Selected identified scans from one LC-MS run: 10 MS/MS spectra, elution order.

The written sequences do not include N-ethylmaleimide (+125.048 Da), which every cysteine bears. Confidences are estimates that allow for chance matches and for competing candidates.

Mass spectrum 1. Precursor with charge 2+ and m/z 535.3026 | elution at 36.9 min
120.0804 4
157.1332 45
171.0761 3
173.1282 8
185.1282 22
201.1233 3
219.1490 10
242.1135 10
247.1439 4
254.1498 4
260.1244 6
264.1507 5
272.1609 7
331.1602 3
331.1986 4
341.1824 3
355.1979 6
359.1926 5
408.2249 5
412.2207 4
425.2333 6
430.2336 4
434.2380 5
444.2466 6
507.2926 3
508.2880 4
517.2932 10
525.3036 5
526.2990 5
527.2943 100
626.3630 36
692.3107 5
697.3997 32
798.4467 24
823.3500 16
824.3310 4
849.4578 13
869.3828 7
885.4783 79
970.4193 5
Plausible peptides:
1. ALSTAVPTGPR [0.99]
Fragment annotation: 527.2943 [y5], 885.4783 [y9], 157.1332 [a2], 626.3630 [y6], 697.3997 [y7], 185.1282 [b2], 242.1135 [STA-H2O internal], 173.1282 [LS-CO internal], 272.1609 [b3], 444.2466 [b5], 355.1979 [b4-H2O], 260.1244 [STA internal], 359.1926 [STAV internal], 434.2380 [y9-H2O(2+)], 525.3036 [b6-H2O], 264.1507 [y5(2+)], 526.2990 [prec-H2O(2+)], 254.1498 [b3-H2O], 201.1233 [LS internal]

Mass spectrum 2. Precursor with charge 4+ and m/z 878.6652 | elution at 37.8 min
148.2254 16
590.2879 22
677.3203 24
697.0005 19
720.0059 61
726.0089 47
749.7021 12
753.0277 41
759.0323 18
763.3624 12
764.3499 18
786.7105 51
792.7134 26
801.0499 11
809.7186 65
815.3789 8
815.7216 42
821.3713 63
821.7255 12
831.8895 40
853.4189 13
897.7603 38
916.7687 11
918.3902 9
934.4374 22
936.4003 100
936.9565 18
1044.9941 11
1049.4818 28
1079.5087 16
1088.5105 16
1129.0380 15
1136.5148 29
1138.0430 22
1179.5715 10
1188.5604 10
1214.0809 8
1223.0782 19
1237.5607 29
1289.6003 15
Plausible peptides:
1. RVMSSGGASTPGATHQHPLSESVTSLDGSSGEAASR [0.90]
Fragment annotation: 936.4003 [y10], 821.3713 [y9], 726.0089 [b22(3+)], 831.8895 [b17(2+)], 897.7603 [b27(3+)], 1136.5148 [y12], 1237.5607 [y13], 1049.4818 [y11], 792.7134 [b24(3+)], 677.3203 [y7], 1138.0430 [b23(2+)], 590.2879 [y6], 934.4374 [b10], 1223.0782 [b25-H2O(2+)], 697.0005 [b21(3+)], 764.3499 [y8], 936.9565 [b19(2+)], 759.0323 [b23(3+)], 1088.5105 [b12], 1079.5087 [b22-H2O(2+)], 1129.0380 [b23-H2O(2+)], 1289.6003 [y26(2+)], 763.3624 [b16(2+)], 821.7255 [b25(3+)], 916.7687 [b28(3+)], 1044.9941 [b21(2+)], 1188.5604 [b24(2+)], 1179.5715 [b24-H2O(2+)], 918.3902 [y10-H2O], 815.3789 [b9-H2O]

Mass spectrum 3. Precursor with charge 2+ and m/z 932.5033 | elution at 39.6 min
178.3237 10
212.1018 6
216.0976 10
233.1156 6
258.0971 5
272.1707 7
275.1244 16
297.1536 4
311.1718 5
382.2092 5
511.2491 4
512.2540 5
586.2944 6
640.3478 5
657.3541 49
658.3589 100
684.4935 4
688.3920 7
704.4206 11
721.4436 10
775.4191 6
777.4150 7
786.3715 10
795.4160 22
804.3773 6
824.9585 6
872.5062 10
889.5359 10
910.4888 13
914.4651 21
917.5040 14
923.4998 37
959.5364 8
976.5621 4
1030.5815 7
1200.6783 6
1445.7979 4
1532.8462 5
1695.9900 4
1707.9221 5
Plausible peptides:
1. NTVSSSAGLASPAPPVRPR [0.90]
Fragment annotation: 923.4998 [prec-H2O(2+)], 704.4206 [y6-NH3], 721.4436 [y6], 872.5062 [y8-NH3], 889.5359 [y8], 216.0976 [b2], 959.5364 [y9-NH3], 688.3920 [y14(2+)], 1030.5815 [y10-NH3], 272.1707 [y2], 1200.6783 [y12-NH3], 824.9585 [y17(2+)], 775.4191 [y16(2+)], 976.5621 [y9], 297.1536 [b3-H2O]

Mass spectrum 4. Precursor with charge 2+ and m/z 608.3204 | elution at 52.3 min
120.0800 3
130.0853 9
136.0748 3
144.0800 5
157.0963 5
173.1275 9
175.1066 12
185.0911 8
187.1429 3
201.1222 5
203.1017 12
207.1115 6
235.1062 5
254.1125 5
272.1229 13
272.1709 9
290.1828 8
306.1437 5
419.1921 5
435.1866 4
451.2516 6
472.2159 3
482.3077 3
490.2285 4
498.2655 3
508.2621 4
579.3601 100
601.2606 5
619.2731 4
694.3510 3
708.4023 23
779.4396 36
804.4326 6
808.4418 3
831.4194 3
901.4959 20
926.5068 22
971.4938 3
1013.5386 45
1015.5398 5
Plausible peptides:
1. TTSFAEPPIPR [0.99]
Fragment annotation: 579.3601 [y5], 1013.5386 [y9], 779.4396 [y7], 708.4023 [y6], 926.5068 [y8], 272.1229 [b3-H2O], 203.1017 [b2], 175.1066 [a2], 272.1709 [y2], 290.1828 [y5(2+)], 185.0911 [b2-H2O], 207.1115 [SF-CO internal], 235.1062 [SF internal], 419.1921 [b4-H2O], 306.1437 [SFA internal], 490.2285 [b5-H2O], 435.1866 [SFAE internal], 619.2731 [b6-H2O], 482.3077 [y4], 498.2655 [y9-H2O(2+)], 120.0800 [immonium F]

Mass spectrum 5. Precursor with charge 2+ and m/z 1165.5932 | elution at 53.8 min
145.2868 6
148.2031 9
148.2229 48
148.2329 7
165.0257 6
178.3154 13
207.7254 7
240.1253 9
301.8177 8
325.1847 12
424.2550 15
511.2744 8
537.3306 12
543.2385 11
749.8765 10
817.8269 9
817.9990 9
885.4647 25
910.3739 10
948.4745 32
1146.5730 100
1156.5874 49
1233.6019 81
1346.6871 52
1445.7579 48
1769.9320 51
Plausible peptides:
1. QTETTPQVVLSPTPSQSSSLSR [0.90]
Fragment annotation: 1146.5730 [y11], 1233.6019 [y12], 1346.6871 [y13], 1769.9320 [y17], 1156.5874 [prec-H2O(2+)], 1445.7579 [y14], 948.4745 [y9], 885.4647 [y17(2+)], 424.2550 [PQVV internal], 325.1847 [PQV internal], 543.2385 [b5-H2O]

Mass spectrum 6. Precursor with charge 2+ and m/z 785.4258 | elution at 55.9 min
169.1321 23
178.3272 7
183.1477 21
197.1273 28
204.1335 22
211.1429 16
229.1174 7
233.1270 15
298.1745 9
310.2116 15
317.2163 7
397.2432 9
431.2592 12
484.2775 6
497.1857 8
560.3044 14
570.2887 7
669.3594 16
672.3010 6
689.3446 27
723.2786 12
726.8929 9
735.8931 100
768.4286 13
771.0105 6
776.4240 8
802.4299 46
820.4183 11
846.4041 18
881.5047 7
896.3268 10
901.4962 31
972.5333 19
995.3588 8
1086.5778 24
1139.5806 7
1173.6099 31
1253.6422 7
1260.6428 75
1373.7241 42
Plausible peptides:
1. VPLSSNAVIEENLGK [0.99]
Fragment annotation: 735.8931 [y14(2+)], 1260.6428 [y12], 802.4299 [y7], 1373.7241 [y13], 1173.6099 [y11], 901.4962 [y8], 197.1273 [b2], 689.3446 [y6], 1086.5778 [y10], 169.1321 [a2], 204.1335 [y2], 183.1477 [PL-CO internal], 972.5333 [y9], 211.1429 [PL internal], 669.3594 [b7], 310.2116 [b3], 560.3044 [y5], 768.4286 [b8], 431.2592 [y4], 298.1745 [PLS internal], 397.2432 [b4], 726.8929 [y14-H2O(2+)], 776.4240 [prec-H2O(2+)], 570.2887 [PLSSNA internal], 317.2163 [y3], 881.5047 [b9], 1253.6422 [b12], 1139.5806 [b11], 484.2775 [b5]

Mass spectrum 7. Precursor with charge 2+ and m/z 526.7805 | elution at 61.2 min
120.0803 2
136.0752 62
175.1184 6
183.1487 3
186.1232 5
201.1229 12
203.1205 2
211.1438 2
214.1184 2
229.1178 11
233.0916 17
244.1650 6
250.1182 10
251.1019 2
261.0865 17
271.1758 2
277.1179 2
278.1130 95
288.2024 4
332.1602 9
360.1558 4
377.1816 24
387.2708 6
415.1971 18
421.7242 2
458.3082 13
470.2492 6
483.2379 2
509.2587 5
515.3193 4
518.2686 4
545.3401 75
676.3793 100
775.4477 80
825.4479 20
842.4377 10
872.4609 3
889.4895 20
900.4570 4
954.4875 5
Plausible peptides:
1. YNVMSAVLR [0.99]
Fragment annotation: 676.3793 [y6], 278.1130 [b2], 775.4477 [y7], 545.3401 [y5], 136.0752 [immonium Y], 377.1816 [b3], 889.4895 [y8], 261.0865 [b2-NH3], 458.3082 [y4], 250.1182 [a2], 175.1184 [y1], 387.2708 [y3], 186.1232 [NV-CO internal], 288.2024 [y2], 360.1558 [b3-NH3], 518.2686 [prec-NH3(2+)], 872.4609 [y8-NH3], 271.1758 [y2-NH3], 214.1184 [NV internal]

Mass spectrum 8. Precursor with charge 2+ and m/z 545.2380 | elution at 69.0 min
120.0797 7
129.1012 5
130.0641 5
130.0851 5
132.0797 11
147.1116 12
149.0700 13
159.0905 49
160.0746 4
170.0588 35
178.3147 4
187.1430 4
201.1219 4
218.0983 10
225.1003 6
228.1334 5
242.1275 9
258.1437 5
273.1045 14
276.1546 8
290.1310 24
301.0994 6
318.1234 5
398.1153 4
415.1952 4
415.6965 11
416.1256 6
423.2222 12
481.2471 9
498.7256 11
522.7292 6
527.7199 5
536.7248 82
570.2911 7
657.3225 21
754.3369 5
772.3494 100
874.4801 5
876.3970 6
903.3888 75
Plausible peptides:
1. WMDSFFEK [0.99]
Fragment annotation: 772.3494 [y6], 536.7248 [prec-NH3(2+)], 903.3888 [y7], 159.0905 [immonium W], 290.1310 [a2], 657.3225 [y5], 147.1116 [y1], 423.2222 [y3], 276.1546 [y2], 120.0797 [immonium F], 570.2911 [y4], 318.1234 [b2], 130.0851 [y1-NH3], 258.1437 [y2-H2O], 754.3369 [y6-H2O], 129.1012 [y1-H2O]

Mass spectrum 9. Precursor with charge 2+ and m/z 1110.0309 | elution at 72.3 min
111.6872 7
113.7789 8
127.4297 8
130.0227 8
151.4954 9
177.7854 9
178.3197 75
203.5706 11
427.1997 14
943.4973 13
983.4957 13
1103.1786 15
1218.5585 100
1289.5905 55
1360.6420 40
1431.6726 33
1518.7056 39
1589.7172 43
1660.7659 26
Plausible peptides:
1. MSVQLAASAAAPSMFSLEHDR [0.90]
Fragment annotation: 1218.5585 [y10], 1289.5905 [y11], 1589.7172 [y15], 1360.6420 [y12], 1518.7056 [y14], 1431.6726 [y13], 1660.7659 [y16], 427.1997 [y3], 983.4957 [b11-H2O]

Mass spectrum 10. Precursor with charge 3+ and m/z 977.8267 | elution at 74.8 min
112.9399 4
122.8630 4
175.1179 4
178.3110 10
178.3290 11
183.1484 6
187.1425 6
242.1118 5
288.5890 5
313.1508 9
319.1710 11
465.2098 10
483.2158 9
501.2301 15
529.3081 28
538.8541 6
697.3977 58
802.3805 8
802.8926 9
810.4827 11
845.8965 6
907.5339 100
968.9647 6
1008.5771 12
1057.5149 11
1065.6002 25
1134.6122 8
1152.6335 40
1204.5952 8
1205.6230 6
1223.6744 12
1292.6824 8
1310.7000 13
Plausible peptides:
1. GPSASTPSTSALFGTSTASASGTPLPAPIGSR [0.99]
Fragment annotation: 907.5339 [y9], 697.3977 [y7], 1152.6335 [y12], 529.3081 [y5], 1065.6002 [y11], 501.2301 [b6], 1310.7000 [y14], 1008.5771 [y10], 1223.6744 [y13], 1057.5149 [b12], 319.1710 [y3], 810.4827 [y8], 483.2158 [b6-H2O], 313.1508 [b4], 1292.6824 [y14-H2O], 1204.5952 [b13], 1134.6122 [y12-H2O], 242.1118 [b3], 175.1179 [y1]

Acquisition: The study covers Yarrowia lipolytica and Rhodotorula toruloides. Cryomilled cells lysed in SDS, reduced, NEM-alkylated, methanol-chloroform precipitated, UPS2 spiked, LysC/trypsin digested, medium-pH reverse-phase fractionated into 24 fractions; label-free DDA on nLC-1200 with Orbitrap Fusion Lumos, 90-min gradient. The sample: strain: IFO0880; material: cells; method: label-free data-dependent acquisition, Orbitrap Fusion Lumos. Cleaved with trypsin. The technique used to fragment the peptides was HCD.